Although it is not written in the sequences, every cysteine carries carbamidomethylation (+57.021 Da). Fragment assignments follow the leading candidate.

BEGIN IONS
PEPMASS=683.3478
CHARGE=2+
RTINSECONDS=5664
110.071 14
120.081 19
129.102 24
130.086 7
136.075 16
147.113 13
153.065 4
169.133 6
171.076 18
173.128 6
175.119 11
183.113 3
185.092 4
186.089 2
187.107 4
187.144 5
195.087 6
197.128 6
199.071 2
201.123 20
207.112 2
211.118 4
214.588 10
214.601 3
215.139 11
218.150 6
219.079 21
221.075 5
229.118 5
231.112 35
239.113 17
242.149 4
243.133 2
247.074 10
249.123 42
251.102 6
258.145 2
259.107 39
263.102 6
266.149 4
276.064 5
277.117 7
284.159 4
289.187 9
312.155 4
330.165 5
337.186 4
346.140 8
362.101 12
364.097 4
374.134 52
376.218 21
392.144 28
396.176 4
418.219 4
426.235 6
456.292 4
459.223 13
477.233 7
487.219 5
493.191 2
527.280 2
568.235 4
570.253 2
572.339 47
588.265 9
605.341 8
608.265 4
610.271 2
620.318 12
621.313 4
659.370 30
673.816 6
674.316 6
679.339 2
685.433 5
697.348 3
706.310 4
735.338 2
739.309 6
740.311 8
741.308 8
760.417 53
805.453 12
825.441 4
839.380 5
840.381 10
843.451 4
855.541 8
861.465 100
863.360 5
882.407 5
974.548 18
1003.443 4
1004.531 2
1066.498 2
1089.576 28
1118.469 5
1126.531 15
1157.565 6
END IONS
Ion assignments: [(147.113, "y1 +K"), (218.150, "y2 +A"), (289.187, "y3 +A"), (376.218, "y4 +S"), (572.339, "y6 +PV"), (659.370, "y7 +S"), (760.417, "y8 +T"), (861.465, "y9 +T"), (974.548, "y10 +I"), (1089.576, "y11 +D"), (277.117, "b2 +EF"), (392.144, "b3 +D"), (129.102, "y1-18"), (130.086, "y1-17"), (201.123, "y2-17"), (843.451, "y9-18"), (259.107, "b2-18"), (374.134, "b3-18"), (487.219, "b4-18"), (588.265, "b5-18"), (249.123, "a2"), (169.133, "int. PV-28"), (185.092, "int. SP"), (187.107, "int. VS"), (187.144, "int. IT-28"), (197.128, "int. PV"), (215.139, "int. IT"), (229.118, "int. DI"), (258.145, "int. VSA"), (263.102, "int. FD"), (266.149, "int. SPV-18"), (284.159, "int. SPV"), (312.155, "int. DIT-18"), (330.165, "int. DIT"), (426.235, "int. PVSAA"), (477.233, "int. FDIT"), (120.081, "imm F")]
Hits:
  EFDITTSPVSAAK | secure
PTMs: none; Molecular formula: C60H96N14O22; Precursor mass error: -1.0 ppm; Intensity explained: 60%; Bond coverage: 10 of 12; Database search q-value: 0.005; Precursor neutral mass: 1364.681 Da; Cleavage: one end was not made by the enzyme; Residues whose order the peaks leave open: E1-F2, P8-V9

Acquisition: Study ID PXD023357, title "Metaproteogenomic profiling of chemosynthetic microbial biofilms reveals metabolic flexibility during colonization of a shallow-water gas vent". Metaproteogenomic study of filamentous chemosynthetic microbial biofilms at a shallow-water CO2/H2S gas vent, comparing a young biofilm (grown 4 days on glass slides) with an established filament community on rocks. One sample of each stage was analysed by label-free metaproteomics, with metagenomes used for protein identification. Recorded for this sample: organism: microbial mat metagenome (Epsilon- and Gammaproteobacteria); material: filamentous microbial biofilm; setting: shallow-water marine gas vent, about 3 m depth; extract: total protein, Laemmli buffer and urea, in-gel trypsin digest; method: label-free nanoLC-MS/MS, C18, Q Exactive HF, data-dependent acquisition. enzyme=trypsin.